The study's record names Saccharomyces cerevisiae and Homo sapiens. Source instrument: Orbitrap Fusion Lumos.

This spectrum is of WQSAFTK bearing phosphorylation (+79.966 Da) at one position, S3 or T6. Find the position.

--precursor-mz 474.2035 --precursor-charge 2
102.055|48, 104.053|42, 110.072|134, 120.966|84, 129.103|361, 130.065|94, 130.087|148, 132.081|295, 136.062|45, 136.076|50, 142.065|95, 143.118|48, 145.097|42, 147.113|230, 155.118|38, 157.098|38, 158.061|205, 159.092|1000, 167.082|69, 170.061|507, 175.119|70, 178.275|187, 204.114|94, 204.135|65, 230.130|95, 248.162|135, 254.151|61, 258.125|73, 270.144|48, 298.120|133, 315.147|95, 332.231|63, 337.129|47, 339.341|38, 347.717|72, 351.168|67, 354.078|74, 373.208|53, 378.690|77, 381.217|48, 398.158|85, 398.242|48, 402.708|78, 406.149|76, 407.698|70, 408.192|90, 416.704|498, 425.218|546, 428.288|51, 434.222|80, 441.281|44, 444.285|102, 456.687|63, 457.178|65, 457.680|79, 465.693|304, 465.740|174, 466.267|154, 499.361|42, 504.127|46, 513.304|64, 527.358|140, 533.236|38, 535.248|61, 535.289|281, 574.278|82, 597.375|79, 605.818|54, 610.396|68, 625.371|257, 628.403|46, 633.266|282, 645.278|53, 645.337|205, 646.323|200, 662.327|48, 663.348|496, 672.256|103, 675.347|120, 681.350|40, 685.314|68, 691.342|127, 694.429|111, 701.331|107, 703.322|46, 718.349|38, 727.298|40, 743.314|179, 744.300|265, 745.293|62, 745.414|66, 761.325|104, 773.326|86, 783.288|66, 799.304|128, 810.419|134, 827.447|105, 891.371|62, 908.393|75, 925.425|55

The site is S3, and the peptide is written WQS(+79.97)AFTK. Judged by y2 at 248.162 and y4 at 466.267, the fit is to S3 and not to T6.

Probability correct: 99%
Fragment matches: 129.103 = y1-H2O | 130.087 = y1-NH3 | 147.113 = y1 | 159.092 = W immonium | 248.162 = y2 | 298.120 = b2-NH3 | 315.147 = b2 | 425.218 = prec-H3PO4²⁺ | 465.693 = prec-NH3²⁺ | 466.267 = y4 | 535.289 = y5-H3PO4 | 633.266 = y5 | 663.348 = y6-H3PO4 | 703.322 = b6-H3PO4 | 743.314 = y6-H2O | 744.300 = y6-NH3 | 745.293 = y6-NH3 isotope | 761.325 = y6 | 783.288 = b6-H2O